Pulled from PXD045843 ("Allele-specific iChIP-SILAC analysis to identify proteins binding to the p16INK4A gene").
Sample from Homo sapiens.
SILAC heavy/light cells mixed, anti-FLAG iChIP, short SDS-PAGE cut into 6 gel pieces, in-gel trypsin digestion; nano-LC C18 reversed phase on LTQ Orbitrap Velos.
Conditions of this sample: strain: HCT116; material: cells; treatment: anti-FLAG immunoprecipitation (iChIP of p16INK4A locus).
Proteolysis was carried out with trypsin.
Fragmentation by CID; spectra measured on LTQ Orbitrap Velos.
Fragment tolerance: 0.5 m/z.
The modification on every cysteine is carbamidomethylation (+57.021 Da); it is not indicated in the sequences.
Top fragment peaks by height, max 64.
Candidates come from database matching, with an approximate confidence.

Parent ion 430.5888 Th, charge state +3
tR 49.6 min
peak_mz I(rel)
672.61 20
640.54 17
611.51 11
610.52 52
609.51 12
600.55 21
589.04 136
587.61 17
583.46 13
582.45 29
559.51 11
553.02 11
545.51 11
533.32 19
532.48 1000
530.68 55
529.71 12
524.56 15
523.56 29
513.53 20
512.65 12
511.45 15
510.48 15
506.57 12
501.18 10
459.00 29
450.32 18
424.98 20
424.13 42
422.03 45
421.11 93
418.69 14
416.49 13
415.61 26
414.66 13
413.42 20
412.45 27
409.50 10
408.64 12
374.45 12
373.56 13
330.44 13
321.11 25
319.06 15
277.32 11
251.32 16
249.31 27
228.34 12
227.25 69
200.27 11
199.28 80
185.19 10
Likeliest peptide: IIFSEHLPLSK(+6.02)
Estimated confidence: 90%
Also possible: none found
PTMs: a heavy SILAC label on K11; Matched intensity: 62%; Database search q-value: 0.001; Protein match: Exosome complex exonuclease RRP44 (DIS3, Q9Y2L1); Residues: 226-236; Taxon: Homo sapiens; Residues whose order the peaks leave open: S4-L7, P8-K11
Marked peaks:
199.28: a2
227.25: b2
421.11: b7++
459.00: y8++
532.48: y9++
589.04: y10++